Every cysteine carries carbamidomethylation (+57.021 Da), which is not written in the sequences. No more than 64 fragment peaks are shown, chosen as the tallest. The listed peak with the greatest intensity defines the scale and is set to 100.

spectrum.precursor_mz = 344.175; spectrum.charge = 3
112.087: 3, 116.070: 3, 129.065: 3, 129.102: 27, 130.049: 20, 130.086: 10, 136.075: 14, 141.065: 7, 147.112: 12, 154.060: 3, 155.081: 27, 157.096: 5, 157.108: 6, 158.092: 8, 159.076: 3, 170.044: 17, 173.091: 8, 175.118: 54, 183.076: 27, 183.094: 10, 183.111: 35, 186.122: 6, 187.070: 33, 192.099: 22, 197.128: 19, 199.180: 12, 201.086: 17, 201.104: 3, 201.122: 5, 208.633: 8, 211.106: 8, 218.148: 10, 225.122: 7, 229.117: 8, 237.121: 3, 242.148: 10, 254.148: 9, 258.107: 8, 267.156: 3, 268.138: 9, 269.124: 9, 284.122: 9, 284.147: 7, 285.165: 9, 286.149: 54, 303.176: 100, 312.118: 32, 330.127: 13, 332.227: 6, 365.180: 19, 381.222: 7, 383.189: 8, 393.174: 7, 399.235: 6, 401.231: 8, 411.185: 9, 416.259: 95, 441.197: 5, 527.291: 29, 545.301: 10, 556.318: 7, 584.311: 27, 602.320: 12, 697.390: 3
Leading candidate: EAEVGELQR
Confidence in the match: 90%
Formula: C42H71N13O17 | Share of listed intensity explained: 63% | Bonds covered: 7 of 8 | Precursor neutral mass: 1029.503 Da
Peak assignments:
112.087: 3 <imm. R-NH3>, 116.070: 3 <?>, 129.065: 3 <?>, 129.102: 27 <internal-VG-CO>, 130.049: 20 <?>, 130.086: 10 <?>, 136.075: 14 <?>, 141.065: 7 <?>, 147.112: 12 <?>, 154.060: 3 <?>, 155.081: 27 <?>, 157.096: 5 <internal-VG>, 157.108: 6 <y1-H2O>, 158.092: 8 <y1-NH3>, 159.076: 3 <internal-GE-CO>, 170.044: 17 <?>, 173.091: 8 <a2>, 175.118: 54 <y1>, 183.076: 27 <b2-H2O>, 183.094: 10 <?>, 183.111: 35 <?>, 186.122: 6 <?>, 187.070: 33 <internal-GE>, 192.099: 22 <?>, 197.128: 19 <?>, 199.180: 12 <?>, 201.086: 17 <b2>, 201.104: 3 <?>, 201.122: 5 <internal-EV-CO>, 208.633: 8 <y3²⁺>, 211.106: 8 <internal-EV-H2O>, 218.148: 10 <?>, 225.122: 7 <?>, 229.117: 8 <internal-EV>, 237.121: 3 <?>, 242.148: 10 <internal-LQ>, 254.148: 9 <?>, 258.107: 8 <?>, 267.156: 3 <?>, 268.138: 9 <?>, 269.124: 9 <?>, 284.122: 9 <?>, 284.147: 7 <?>, 285.165: 9 <y2-H2O>, 286.149: 54 <y2-NH3>, 303.176: 100 <y2>, 312.118: 32 <b3-H2O>, 330.127: 13 <b3>, 332.227: 6 <?>, 365.180: 19 <?>, 381.222: 7 <?>, 383.189: 8 <?>, 393.174: 7 <?>, 399.235: 6 <y3-NH3>, 401.231: 8 <?>, 411.185: 9 <b4-H2O>, 416.259: 95 <y3>, 441.197: 5 <?>, 527.291: 29 <y4-H2O>, 545.301: 10 <y4>, 556.318: 7 <?>, 584.311: 27 <y5-H2O>, 602.320: 12 <y5>, 697.390: 3 <?>

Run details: The sample was prepared from Homo sapiens. MS2 fragmentation method: HCD.